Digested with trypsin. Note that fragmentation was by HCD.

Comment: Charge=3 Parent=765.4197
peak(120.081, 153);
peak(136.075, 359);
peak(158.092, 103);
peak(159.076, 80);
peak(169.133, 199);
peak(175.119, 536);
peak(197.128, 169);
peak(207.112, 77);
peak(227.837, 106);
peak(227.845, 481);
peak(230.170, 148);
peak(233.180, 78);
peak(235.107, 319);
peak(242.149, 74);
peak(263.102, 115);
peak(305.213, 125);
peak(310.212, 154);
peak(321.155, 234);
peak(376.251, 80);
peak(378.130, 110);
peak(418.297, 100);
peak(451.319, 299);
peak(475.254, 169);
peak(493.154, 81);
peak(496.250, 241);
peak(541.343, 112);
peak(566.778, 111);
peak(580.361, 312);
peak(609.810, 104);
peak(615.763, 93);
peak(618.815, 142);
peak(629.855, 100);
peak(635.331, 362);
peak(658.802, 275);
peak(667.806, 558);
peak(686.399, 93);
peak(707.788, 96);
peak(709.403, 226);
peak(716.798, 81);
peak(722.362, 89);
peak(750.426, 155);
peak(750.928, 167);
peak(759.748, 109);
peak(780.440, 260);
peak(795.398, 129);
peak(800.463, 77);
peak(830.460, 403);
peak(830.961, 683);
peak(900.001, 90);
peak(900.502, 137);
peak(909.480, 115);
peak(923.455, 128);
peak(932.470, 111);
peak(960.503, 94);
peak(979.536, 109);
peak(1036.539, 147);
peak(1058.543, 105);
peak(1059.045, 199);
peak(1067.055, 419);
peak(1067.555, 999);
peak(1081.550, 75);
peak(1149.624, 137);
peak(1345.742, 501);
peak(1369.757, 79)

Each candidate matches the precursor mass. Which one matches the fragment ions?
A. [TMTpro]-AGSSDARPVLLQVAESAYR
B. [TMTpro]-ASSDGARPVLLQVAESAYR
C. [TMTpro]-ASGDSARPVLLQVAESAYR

C: [TMTpro]-ASGDSARPVLLQVAESAYR.

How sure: 0.99
Annotated peaks: Y immonium = 136.08; y1-NH3 = 158.09; y1 = 175.12; tag ion = 305.21; internal PVL = 310.21; y2-NH3 = 321.16; b1 = 376.25; b7^2 = 475.25; y4 = 496.25; b10^2 = 629.86; b4 = 635.33; b11^2 = 686.40; b5 = 722.36; b12^2 = 750.43; b12^2 M+1 = 750.93; parent-NH3^3 = 759.75; y7 = 795.40; y15^2 = 830.46; y15^2 M+1 = 830.96; b15^2 = 900.00; b15^2 M+1 = 900.50; y8 = 923.46; b7-NH3 = 932.47; y9 = 1036.54; y10 = 1149.62; y12 = 1345.74